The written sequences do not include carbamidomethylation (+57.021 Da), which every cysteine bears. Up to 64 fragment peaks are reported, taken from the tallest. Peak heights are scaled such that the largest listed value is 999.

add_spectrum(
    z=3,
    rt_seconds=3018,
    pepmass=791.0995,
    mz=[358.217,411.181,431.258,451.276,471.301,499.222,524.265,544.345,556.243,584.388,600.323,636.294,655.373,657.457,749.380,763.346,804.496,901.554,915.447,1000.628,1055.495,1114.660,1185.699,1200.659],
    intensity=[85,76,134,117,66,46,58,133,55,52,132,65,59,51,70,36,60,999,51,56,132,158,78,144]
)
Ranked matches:
1. ELDALLSDESLANVPFLILGNK (prob. 90%)
Molecular formula: C107H175N25O35; Monoisotopic mass: 2370.2682 Da; Backbone bonds with an ion: 8 of 21; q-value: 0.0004; From protein: small monomeric GTPase (At3g62560, A0A384KBH8); Residues: 109-130; Species: Arabidopsis thaliana; Measured neutral mass: 2370.277 Da
Annotation: [(411.181, "b4-H2O"), (431.258, "y4"), (451.276, "y8 2+"), (524.265, "b5-H2O"), (544.345, "y5"), (655.373, "b6"), (804.496, "y7"), (901.554, "y8"), (1000.628, "y9"), (1055.495, "b10-H2O"), (1114.660, "y10"), (1185.699, "y11")]

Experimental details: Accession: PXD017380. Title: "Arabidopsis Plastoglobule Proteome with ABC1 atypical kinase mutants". The sample is from Arabidopsis thaliana. The study asks how loss of ABC1 atypical kinases changes the protein composition of chloroplast plastoglobules and thylakoids in Arabidopsis. Wild type and null mutants abc1k1, abc1k3 and abc1k6 were grown on soil, and plastoglobule and thylakoid proteins were separated on two gels (biological replicates). Each lane was cut into gel slices and analysed by label-free LC-MS/MS. Experimental condition: strain: Col-0; time: 2.5 weeks growth; medium: soil, 16 hour photoperiod. Protease used: trypsin. Acquisition was done on Q Exactive.